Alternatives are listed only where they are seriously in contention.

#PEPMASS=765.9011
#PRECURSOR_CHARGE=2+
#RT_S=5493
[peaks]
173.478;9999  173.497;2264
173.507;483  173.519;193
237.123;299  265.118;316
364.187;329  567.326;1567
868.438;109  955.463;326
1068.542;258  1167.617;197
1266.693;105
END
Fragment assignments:
* 567.326 = y5
* 364.187 = b3
* 955.463 = y8
* 265.118 = b2
* 237.123 = a2
* 1068.542 = y9
* 1167.617 = y10
* 868.438 = y7
* 1266.693 = y11
Shortlist:
1) TYVVLSWDPPTPR [near certain]
Chemical formula: C72H107N17O20; Mass error: -0.1 ppm; Explained intensity: 21%; Bond coverage: 6 of 12; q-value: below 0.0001; Measured neutral mass: 1529.788 Da; Order not fixed by the main ion series: T1-Y2, W7-D8, P9-R13

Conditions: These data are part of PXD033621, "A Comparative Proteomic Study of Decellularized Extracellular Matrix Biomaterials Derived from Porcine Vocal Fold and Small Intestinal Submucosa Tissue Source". Biological source: Sus scrofa. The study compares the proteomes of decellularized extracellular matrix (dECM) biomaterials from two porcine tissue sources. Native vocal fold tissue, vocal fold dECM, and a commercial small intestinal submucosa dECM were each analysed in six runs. Experimental condition: material: vocal fold; treatment: native (not decellularized). Cleavage enzyme: trypsin. Spectra were acquired on Orbitrap Fusion.